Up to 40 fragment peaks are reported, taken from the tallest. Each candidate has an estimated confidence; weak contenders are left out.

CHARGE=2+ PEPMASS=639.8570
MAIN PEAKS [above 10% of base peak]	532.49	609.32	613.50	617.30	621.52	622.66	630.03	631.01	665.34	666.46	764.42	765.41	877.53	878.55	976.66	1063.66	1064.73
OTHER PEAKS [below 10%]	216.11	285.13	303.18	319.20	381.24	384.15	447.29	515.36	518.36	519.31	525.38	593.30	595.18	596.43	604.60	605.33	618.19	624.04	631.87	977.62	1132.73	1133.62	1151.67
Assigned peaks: 877.53 y8, 665.34 y6, 764.42 y7, 631.01 p-H2O²⁺, 1063.66 y10, 532.49 y10²⁺, 1064.73 y10+i, 976.66 y9, 878.55 y8+i, 666.46 y6+i, 765.41 y7+i, 384.15 b4-H2O, 596.43 y11²⁺ or b6-H2O, 447.29 y4, 285.13 b3-H2O, 1132.73 b11, 518.36 y5, 977.62 y9+i, 216.11 b2, 1133.62 b11+i, 319.20 y3, 303.18 b3, 515.36 b5
Best candidate: SQSVLVFAKGDK (confident)
Modified residues: none | Chemical formula: C57H95N15O18 | Explained intensity: 53% | Bond coverage: 9 of 11 | From protein: Large ribosomal subunit protein uL1 (rplA, P66091) | Position in protein: 72-83 | Organism: Staphylococcus aureus | Precursor neutral mass: 1277.699 Da

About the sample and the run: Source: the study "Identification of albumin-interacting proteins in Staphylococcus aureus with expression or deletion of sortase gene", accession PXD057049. Biological source: Staphylococcus aureus. The sample: genotype: wild type; treatment: albumin bait; extract: albumin pull-down. The proteins were cleaved with trypsin. Instrument and fragmentation method: LTQ Orbitrap Elite, CID. Fragment tolerance: 0.5 m/z.